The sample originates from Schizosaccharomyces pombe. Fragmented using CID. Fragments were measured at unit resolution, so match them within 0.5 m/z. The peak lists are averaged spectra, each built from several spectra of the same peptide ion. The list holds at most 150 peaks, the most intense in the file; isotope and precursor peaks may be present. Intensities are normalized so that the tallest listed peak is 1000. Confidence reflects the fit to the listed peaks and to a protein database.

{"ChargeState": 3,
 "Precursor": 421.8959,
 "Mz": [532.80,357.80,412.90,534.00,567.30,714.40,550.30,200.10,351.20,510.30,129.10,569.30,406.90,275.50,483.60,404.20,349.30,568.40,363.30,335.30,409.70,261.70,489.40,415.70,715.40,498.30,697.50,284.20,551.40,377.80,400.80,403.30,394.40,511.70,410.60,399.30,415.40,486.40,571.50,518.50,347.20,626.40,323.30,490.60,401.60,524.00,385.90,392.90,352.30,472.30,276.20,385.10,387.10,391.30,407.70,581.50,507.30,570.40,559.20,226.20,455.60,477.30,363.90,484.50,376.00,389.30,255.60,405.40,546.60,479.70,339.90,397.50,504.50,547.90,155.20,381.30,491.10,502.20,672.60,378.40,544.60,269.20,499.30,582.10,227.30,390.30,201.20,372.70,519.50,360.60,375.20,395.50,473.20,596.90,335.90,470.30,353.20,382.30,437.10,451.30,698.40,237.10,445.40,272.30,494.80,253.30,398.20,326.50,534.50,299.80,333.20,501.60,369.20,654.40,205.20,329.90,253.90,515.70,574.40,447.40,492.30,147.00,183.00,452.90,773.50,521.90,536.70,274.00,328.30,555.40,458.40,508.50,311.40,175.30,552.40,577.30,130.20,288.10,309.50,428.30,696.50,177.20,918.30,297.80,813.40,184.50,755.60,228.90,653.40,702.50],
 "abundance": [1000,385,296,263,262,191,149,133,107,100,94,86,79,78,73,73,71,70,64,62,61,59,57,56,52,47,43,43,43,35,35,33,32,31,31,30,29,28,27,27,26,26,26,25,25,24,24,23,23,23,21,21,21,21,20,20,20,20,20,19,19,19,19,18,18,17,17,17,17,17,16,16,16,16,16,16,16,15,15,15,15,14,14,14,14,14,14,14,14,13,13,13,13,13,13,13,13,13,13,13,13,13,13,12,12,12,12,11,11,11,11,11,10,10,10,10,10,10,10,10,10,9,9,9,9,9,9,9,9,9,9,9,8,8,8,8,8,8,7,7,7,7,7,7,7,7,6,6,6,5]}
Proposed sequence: AKPGPVFGFTDK [99%]
PTMs: none; Formula: C60H90N14O16; Bond coverage: 5 of 11; Order not fixed by the main ion series: A1-K2, P3-V6, T10-K12
Ion assignments: 129.10 y1-18, 200.10 b2, 357.80 y6(2+), 363.30 y3, 377.80 b8(2+), 510.30 y4, 532.80 y10(2+), 550.30 b6 or y5-17, 567.30 y5, 568.40 y5 13C, 697.50 b7, 698.40 b7 13C, 714.40 y6, 715.40 y6 13C